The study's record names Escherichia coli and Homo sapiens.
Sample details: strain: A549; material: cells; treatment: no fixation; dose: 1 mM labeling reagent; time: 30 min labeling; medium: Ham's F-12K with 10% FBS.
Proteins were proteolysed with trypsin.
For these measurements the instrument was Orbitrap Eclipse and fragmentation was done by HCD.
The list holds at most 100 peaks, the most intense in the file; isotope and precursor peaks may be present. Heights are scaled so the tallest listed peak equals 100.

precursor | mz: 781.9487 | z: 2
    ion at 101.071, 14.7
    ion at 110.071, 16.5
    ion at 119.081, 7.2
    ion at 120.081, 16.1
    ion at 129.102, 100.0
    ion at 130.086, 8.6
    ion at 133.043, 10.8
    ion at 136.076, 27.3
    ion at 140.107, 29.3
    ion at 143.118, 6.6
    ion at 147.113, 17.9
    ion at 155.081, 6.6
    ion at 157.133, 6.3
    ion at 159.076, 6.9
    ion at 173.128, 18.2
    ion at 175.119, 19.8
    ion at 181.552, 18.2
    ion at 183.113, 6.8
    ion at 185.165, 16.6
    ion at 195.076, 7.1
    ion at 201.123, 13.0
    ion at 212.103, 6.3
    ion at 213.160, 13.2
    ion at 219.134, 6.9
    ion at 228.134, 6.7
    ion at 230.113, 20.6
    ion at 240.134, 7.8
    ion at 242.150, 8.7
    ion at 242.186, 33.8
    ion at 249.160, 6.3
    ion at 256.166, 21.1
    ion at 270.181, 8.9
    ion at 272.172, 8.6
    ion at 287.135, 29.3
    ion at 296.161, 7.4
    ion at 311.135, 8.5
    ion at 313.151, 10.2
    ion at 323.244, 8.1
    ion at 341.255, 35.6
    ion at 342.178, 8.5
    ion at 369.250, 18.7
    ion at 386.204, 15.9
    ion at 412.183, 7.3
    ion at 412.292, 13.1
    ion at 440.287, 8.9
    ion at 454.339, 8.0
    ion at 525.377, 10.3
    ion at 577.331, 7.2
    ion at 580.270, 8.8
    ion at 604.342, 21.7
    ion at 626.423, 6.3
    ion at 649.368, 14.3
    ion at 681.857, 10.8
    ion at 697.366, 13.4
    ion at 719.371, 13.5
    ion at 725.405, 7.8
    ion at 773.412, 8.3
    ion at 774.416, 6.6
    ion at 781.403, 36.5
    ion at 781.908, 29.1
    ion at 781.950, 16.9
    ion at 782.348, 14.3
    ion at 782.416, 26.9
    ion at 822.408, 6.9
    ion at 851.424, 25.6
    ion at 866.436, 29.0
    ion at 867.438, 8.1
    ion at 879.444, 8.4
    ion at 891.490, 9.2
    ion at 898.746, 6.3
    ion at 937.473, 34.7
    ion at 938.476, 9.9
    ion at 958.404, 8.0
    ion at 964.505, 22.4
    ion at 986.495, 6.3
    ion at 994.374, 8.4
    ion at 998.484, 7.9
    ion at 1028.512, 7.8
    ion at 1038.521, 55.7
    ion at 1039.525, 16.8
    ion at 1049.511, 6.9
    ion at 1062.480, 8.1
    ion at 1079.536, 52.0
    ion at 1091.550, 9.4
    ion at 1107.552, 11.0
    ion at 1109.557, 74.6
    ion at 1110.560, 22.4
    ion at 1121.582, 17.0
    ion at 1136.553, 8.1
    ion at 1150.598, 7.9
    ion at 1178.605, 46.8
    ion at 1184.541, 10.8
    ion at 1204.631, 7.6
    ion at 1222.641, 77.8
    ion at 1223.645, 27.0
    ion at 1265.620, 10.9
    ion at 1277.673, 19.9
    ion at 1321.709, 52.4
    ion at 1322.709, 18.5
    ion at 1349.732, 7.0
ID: LKVLATAFDTTLGGR [secure, 99%]
Modified residues: none
Calculated mass: 1561.8828 Da
Bonds covered: 10 of 14
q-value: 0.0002
Source protein: Heat shock 70 kDa protein 4 (HSPA4, P34932)
Protein positions: 220-234
Protein's organism: Homo sapiens
Order not shown by the fragments: T10-G14
Interpreted peaks:
175.119: y1
604.342: y6
719.371: y7
866.436: y8
937.473: y9
1038.521: y10
1109.557: y11
1222.641: y12
1321.709: y13
725.405: y14++
242.186: b2
341.255: b3
454.339: b4
525.377: b5
626.423: b6
1091.550: y11-H2O
1204.631: y12-H2O
323.244: b3-H2O
781.950: p++
228.134: LGG internal
412.292: KVLA internal
120.081: imm. F
867.438: y8 13C
938.476: y9 13C
1039.525: y10 13C
1110.560: y11 13C
1223.645: y12 13C
1322.709: y13 13C